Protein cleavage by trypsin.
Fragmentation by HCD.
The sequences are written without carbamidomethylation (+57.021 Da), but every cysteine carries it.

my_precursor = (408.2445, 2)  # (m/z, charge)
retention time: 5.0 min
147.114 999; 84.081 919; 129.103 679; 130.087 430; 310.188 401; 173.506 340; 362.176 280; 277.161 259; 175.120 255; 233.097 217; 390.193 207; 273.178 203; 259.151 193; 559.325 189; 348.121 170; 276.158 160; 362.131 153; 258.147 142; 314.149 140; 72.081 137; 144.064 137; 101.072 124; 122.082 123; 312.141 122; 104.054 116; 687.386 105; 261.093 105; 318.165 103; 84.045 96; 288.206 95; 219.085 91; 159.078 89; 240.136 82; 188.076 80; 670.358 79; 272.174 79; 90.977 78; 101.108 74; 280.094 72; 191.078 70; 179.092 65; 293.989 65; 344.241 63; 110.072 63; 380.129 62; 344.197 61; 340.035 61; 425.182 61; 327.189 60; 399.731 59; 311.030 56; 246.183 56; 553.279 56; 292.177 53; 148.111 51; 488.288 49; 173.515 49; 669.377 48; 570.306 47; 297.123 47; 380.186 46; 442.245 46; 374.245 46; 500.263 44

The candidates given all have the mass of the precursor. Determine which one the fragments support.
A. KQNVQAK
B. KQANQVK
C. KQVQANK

B (KQANQVK). Matched fragment ions of the b and y series: 5 for A, 10 for B and 5 for C.

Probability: 99%
Explained peaks: 147.11 (y1 +K); 246.18 (y2 +V); 374.25 (y3 +Q); 488.29 (y4 +N); 559.33 (y5 +A); 687.39 (y6 +Q); 344.20 (y6++); 442.25 (b4); 570.31 (b5 +Q); 669.38 (b6 +V); 129.10 (y1-H2O); 130.09 (y1-NH3); 670.36 (y6-NH3); 240.14 (b2-NH3); 310.19 (b3-H2O); 553.28 (b5-NH3); 101.11 (a1); 399.73 (precursor-NH3++); 314.15 (int QAN); 72.08 (immonium V); 84.05 (immonium Q-NH3); 84.08 (immonium K-NH3); 101.07 (immonium Q)